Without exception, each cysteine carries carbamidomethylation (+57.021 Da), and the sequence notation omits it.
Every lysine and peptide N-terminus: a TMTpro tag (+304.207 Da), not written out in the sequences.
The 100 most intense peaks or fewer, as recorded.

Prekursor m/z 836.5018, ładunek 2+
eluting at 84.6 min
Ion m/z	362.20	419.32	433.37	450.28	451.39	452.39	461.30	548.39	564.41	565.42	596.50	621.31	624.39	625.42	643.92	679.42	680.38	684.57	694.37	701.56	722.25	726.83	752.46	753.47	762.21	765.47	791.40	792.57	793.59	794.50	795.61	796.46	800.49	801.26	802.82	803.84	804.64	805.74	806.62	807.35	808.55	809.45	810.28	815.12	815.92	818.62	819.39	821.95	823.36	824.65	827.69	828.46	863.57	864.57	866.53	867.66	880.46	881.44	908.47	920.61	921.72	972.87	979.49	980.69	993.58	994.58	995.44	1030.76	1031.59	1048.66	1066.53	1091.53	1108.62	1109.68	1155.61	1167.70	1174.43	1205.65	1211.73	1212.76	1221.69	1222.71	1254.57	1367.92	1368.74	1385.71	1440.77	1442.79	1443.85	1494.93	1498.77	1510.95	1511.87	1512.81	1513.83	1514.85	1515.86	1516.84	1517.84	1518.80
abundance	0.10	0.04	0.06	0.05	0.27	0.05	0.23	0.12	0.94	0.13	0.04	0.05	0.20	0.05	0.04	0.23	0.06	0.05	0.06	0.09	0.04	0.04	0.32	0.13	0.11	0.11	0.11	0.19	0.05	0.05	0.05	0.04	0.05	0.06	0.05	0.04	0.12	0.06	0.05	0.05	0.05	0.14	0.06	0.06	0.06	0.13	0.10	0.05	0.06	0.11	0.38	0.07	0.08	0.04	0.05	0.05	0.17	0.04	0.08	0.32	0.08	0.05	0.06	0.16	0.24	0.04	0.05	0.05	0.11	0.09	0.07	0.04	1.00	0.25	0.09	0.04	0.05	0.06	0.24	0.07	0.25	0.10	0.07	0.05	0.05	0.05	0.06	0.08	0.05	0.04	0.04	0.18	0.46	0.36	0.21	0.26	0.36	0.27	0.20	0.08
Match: GVYQGALDLK
Match probability: 99%
Lower-ranked matches: nothing close
PTMs: only the fixed ones | Elemental formula: C64[13C]14H128N14[15N]4O21 | Calculated mass: 1670.9853 Da | Precursor mass error: +2.3 ppm | Matched intensity: 54% | Cleavages seen: 9 of 9 | Observed mass: 1670.989 Da
Assigned peaks: [(362.20, "b1"), (451.39, "y1"), (452.39, "y1 isotope"), (461.30, "b2"), (564.41, "y2"), (565.42, "y2 isotope"), (596.50, "a3"), (624.39, "b3"), (625.42, "b3 isotope"), (679.42, "y3"), (680.38, "y3 isotope"), (752.46, "b4"), (753.47, "b4 isotope"), (791.40, "b5-H2O"), (792.57, "y4"), (793.59, "y4 isotope"), (809.45, "b5"), (810.28, "b5 isotope"), (827.69, "precursor-H2O²⁺"), (863.57, "y5"), (864.57, "y5 isotope"), (880.46, "b6"), (881.44, "b6 isotope"), (920.61, "y6"), (921.72, "y6 isotope"), (993.58, "b7"), (994.58, "b7 isotope"), (1031.59, "y7-NH3"), (1048.66, "y7"), (1091.53, "b8-NH3"), (1108.62, "b8"), (1109.68, "b8 isotope"), (1211.73, "y8"), (1212.76, "y8 isotope"), (1221.69, "b9"), (1222.71, "b9 isotope")]

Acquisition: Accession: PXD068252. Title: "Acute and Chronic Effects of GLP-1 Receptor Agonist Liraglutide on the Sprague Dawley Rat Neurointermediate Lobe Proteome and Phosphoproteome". Sampled organism(s): Rattus norvegicus. Study of how the GLP-1 receptor agonist liraglutide changes the proteome and phosphoproteome of the rat neurointermediate lobe of the pituitary. Male and female rats received liraglutide or saline vehicle, either once (4 h) or daily for 14 days. Samples were TMT-labelled, pooled and fractionated. Conditions of this sample: material: neurointermediate lobe of pituitary; strain: Sprague Dawley; fraction: 12. Peptides were generated by digestion with trypsin. MS/MS on Orbitrap Fusion Lumos, fragmentation by CID. Fragments were measured at unit resolution, so match them within 0.5 m/z.